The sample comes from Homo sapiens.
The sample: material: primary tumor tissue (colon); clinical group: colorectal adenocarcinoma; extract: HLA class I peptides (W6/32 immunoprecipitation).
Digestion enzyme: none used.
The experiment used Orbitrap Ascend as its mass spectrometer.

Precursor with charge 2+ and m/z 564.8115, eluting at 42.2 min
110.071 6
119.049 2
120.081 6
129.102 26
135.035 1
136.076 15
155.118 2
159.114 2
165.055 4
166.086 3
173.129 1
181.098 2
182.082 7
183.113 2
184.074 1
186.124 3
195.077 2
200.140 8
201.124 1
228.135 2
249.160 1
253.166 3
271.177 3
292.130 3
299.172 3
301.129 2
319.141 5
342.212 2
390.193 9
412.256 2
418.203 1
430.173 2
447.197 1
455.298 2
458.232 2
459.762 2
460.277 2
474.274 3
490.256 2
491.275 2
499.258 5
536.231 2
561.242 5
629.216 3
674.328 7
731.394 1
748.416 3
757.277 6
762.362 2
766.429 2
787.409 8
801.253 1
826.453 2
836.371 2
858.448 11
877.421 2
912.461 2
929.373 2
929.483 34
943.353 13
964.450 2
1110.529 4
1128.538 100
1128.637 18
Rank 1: AKAALLNQHY (0.99)
Modified residues: none
Monoisotopic mass: 1127.6087 Da
Error: -0.3 ppm
Share of listed intensity explained: 33%
Cleavages seen: 8 of 9
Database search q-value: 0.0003
From protein: Bifunctional glutamate/proline--tRNA ligase (EPRS1, P07814)
Protein positions: 215-224
Species: Homo sapiens
Observed mass: 1127.608 Da
Residues the ladder does not order: A1-K2
Fragment assignments: y1 182.082 | y2 319.141 | y3 447.197 | y4 561.242 | y5 674.328 | y6 787.409 | y7 858.448 | y8 929.483 | b2 200.140 | b3 271.177 | b4 342.212 | b5 455.298 | b9(2+) 474.274 | y2-H2O 301.129 | y3-NH3 430.173 | y8-NH3 912.461 | b2-NH3 183.113 | b3-H2O 253.166 | int. ALLN 412.256 | imm. H 110.071 | imm. Y 136.076